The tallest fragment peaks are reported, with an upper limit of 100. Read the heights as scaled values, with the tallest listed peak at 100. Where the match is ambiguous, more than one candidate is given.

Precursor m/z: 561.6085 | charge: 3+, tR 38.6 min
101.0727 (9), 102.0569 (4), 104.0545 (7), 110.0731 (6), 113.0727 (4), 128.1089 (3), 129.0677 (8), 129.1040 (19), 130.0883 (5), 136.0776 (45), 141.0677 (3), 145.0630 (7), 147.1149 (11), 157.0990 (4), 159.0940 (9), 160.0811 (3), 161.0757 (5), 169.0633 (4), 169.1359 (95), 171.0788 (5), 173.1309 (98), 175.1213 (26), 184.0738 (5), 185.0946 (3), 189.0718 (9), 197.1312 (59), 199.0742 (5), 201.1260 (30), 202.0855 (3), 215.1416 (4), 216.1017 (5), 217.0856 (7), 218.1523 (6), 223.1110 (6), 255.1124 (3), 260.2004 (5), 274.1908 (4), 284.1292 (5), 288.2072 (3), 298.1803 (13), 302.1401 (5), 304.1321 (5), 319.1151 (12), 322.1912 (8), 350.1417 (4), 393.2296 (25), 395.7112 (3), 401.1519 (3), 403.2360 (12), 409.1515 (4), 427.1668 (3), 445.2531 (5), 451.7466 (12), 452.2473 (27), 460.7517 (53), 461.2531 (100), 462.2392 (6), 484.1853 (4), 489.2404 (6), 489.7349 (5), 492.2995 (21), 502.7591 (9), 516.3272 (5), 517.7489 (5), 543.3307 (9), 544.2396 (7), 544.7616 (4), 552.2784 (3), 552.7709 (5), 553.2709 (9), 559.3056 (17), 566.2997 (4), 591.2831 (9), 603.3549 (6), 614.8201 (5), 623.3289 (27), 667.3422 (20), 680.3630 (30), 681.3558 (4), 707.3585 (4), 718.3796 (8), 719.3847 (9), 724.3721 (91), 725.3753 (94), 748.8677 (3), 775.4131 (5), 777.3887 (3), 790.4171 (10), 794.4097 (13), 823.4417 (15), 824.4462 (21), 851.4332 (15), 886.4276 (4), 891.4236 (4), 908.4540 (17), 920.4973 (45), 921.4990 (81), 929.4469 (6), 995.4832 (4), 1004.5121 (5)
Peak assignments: 175.1213 = y1; 462.2392 = y4; 591.2831 = y5; 719.3847 = y6; 790.4171 = y7; 395.7112 = y7^2+; 445.2531 = y8^2+; 1004.5121 = y9; 502.7591 = y9^2+; 559.3056 = y10^2+; 667.3422 = y12^2+; 748.8677 = y13^2+; 777.3887 = y14^2+; 350.1417 = b3; 223.1110 = y4-NH3^2+; 614.8201 = y11-H2O^2+; 169.0633 = b2-H2O; 102.0569 = a1; 136.0776 = immonium Y
Top candidate: EGYSEIDVAKETADR
Match confidence: 90%
Competing matches: none found
PTMs: none; Elemental formula: C70H111N19O29; Calculated monoisotopic mass: 1681.7795 Da; Precursor mass error: +14.3 ppm; Matched intensity: 13%; Backbone bonds with an ion: 11 of 14; Observed mass: 1681.804 Da; Residues the ladder does not order: S4-E5, T12-D14
Probable second peptide in the scan: AGSGGNGMVAFR (2+), giving 129.0677 = b2; 216.1017 = b3; 322.1912 = y2; 393.2296 = y3; 492.2995 = y4; 680.3630 = y6; 794.4097 = y7; 851.4332 = y8; 908.4540 = y9; 995.4832 = y10

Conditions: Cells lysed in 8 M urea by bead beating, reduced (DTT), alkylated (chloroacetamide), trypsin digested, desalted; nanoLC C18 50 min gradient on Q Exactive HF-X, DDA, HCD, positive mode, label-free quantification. Conditions of this sample: material: bacterial cells; medium: meat simulation medium; time: exponential growth phase. The proteins underwent trypsin digestion. Spectra were acquired by HCD fragmentation; the instrument was Q Exactive HF-X.